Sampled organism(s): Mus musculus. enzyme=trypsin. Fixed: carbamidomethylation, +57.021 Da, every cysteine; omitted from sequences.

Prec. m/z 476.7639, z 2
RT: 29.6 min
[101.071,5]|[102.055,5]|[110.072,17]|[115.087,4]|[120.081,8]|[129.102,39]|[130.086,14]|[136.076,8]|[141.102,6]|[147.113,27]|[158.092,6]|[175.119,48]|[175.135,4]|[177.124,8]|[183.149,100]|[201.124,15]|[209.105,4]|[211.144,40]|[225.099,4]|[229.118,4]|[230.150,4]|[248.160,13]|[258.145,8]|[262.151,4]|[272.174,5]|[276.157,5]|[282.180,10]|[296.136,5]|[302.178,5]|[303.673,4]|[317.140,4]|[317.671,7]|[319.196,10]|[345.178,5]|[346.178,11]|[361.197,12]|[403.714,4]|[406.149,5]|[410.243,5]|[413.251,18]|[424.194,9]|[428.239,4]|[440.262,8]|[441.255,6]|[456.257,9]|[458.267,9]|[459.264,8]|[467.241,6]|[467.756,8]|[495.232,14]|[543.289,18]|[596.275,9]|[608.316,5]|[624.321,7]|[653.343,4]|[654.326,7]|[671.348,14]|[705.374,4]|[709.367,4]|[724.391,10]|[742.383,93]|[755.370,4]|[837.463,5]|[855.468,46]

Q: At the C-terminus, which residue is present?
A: Residue: lysine (K).

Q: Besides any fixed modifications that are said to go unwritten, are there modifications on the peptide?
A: None.

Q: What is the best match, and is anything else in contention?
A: {"PLAQSHATK": 0.99}

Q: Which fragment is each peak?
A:
101.071	Imm-Q
110.072	Imm-H
129.102	y1-H2O
130.086	y1-NH3
147.113	y1
183.149	a2
209.105	int HA
211.144	b2
225.099	int SH
230.150	y2-H2O
248.160	y2
282.180	b3
296.136	int SHA
317.671	b6^2+
319.196	y3
403.714	b8^2+
410.243	b4
424.194	int AQSH
428.239	y8^2+
456.257	y4
467.756	precursor-H2O^2+
543.289	y5
653.343	y6-H2O
654.326	y6-NH3
671.348	y6
705.374	b7
742.383	y7
837.463	y8-H2O
855.468	y8

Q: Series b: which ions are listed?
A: b2, b3, b4, b6, b7 and b8.

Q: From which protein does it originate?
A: Myoglobin (Mb, P04247), residues 89 to 97; it is shared, with other genes numbering 1.

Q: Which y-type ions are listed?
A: y1, y2, y3, y4, y5, y6, y7 and y8.

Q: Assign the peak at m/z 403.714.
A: The identity of the m/z 403.714 peak is b8^2+: the first 8 residues (PLAQSHAT), charge 2+.